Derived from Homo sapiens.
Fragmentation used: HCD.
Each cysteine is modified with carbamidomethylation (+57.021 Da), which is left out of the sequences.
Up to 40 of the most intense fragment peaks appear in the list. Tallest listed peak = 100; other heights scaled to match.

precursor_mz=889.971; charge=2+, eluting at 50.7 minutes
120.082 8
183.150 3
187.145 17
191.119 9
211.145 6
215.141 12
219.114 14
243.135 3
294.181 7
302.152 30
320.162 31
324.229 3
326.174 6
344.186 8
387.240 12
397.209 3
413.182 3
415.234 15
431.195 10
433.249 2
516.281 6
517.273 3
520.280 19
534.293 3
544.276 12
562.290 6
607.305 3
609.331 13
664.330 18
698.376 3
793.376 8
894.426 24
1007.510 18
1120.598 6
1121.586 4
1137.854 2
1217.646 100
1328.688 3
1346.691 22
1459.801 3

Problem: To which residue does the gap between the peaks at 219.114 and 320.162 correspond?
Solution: Gap: 101.048 | Match: threonine (T) | Residue mass: 101.048

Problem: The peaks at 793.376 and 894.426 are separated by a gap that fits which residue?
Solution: The gap equals 101.050 and corresponds to threonine (T), which has a residue mass of 101.048.

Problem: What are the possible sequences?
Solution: AFTIEPIITEGSPEFK (secure)

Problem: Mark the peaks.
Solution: 120.082 -> immonium F, 183.150 -> internal PI-CO, 187.145 -> internal TI-CO, 191.119 -> a2, 211.145 -> internal PI, 215.141 -> internal TI, 219.114 -> b2, 243.135 -> internal IE, 294.181 -> y2, 302.152 -> b3-H2O, 320.162 -> b3, 324.229 -> internal PII, 326.174 -> internal TIE-H2O, 344.186 -> internal TIE, 415.234 -> b4-H2O, 433.249 -> b4, 520.280 -> y4, 534.293 -> a5, 544.276 -> b5-H2O, 562.290 -> b5, 609.331 -> y11++, 664.330 -> y6, 793.376 -> y7, 894.426 -> y8, 1007.510 -> y9, 1120.598 -> y10, 1217.646 -> y11, 1328.688 -> y12-H2O, 1346.691 -> y12

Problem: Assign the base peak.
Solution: The ion observed at m/z 1217.646 is y11. It represents the last 11 residues (PIITEGSPEFK), charge 1+.

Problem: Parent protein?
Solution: Methionine aminopeptidase 1D, mitochondrial (METAP1D, Q6UB28), residues 280 to 295.

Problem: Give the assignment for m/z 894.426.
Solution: Ion y8 is the peak at m/z 894.426: the last 8 residues (TEGSPEFK), charge 1+.